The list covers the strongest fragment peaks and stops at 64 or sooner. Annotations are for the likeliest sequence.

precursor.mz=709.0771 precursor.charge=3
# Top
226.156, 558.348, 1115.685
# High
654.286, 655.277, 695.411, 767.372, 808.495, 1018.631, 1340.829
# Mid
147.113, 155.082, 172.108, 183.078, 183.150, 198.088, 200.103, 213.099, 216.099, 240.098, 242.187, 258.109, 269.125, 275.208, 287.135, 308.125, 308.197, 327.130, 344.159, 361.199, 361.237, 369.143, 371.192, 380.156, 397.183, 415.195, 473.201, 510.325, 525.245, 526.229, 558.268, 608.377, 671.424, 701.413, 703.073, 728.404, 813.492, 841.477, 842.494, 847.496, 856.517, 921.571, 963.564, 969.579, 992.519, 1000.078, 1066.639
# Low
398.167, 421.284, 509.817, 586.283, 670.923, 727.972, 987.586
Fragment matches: 147.11 -> y1, 275.21 -> y2, 608.38 -> y5, 695.41 -> y6, 808.50 -> y7, 921.57 -> y8, 1018.63 -> y9, 509.82 -> y9++, 1115.69 -> y10, 558.35 -> y10++, 1340.83 -> y12, 670.92 -> y12++, 963.56 -> y17++, 200.10 -> b2, 287.14 -> b3, 415.20 -> b4, 847.50 -> y15-NH3++, 183.08 -> b2-NH3, 269.13 -> b3-H2O, 397.18 -> b4-H2O, 398.17 -> b4-NH3, 525.25 -> b5-H2O, 526.23 -> b5-NH3, 654.29 -> b6-H2O, 767.37 -> b7-H2O, 992.52 -> b9-H2O, 172.11 -> a2, 703.07 -> precursor-H2O+++, 198.09 -> internal SQ-H2O, 216.10 -> internal SQ, 226.16 -> internal PK, 240.10 -> internal QE-H2O, 242.19 -> internal LK, 258.11 -> internal QE, 308.13 -> internal SGY, 308.20 -> internal PPI, 344.16 -> internal SQQ, 371.19 -> internal QEL, 421.28 -> internal PPIL, 473.20 -> internal SQQE
Putative IDs:
  QASQQELPKPPILSGYLKK [0.99]
Taxon: Dictyostelium discoideum | Order not shown by the fragments: Q1-A2, Q5-L7, P8-K9, G15-L17

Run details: The sample was prepared from Dictyostelium discoideum. The proteins underwent trypsin digestion. MS instrument: Q Exactive | fragmentation: HCD.